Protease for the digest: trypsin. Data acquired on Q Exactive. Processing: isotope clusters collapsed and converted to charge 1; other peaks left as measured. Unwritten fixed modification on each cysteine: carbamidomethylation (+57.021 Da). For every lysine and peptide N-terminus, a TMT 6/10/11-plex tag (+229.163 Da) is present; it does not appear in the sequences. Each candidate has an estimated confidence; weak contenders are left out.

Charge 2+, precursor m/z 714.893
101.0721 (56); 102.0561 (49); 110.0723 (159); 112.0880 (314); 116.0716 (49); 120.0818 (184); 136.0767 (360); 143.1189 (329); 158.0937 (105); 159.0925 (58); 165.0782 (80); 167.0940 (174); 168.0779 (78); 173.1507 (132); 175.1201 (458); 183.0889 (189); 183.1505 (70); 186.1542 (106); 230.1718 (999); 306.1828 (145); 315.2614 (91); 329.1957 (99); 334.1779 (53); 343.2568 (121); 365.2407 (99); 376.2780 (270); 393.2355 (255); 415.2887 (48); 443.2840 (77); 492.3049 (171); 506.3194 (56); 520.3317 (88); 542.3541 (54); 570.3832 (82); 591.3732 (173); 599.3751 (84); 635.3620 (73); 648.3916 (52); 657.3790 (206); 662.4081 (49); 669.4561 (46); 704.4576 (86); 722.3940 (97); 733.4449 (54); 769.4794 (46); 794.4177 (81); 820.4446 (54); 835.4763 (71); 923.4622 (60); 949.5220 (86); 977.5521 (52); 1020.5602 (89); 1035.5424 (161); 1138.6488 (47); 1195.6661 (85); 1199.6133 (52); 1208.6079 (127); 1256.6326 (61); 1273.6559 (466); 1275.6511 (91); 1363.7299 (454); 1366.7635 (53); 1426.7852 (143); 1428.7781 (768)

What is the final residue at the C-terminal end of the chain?
Arginine (R)

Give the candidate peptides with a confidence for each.
#1 YLESLNAYAR - 90%

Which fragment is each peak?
[(175.1201, "y1"), (794.4177, "y7"), (923.4622, "y8"), (393.2355, "b1"), (506.3194, "b2"), (635.3620, "b3"), (722.3940, "b4"), (835.4763, "b5"), (949.5220, "b6"), (1020.5602, "b7"), (158.0937, "y1-NH3"), (365.2407, "a1"), (1428.7781, "precursor"), (102.0561, "imm. E"), (112.0880, "imm. R-NH3"), (136.0767, "imm. Y"), (230.1718, "tag ion")]

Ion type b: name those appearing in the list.
b1, b2, b3, b4, b5, b6 and b7.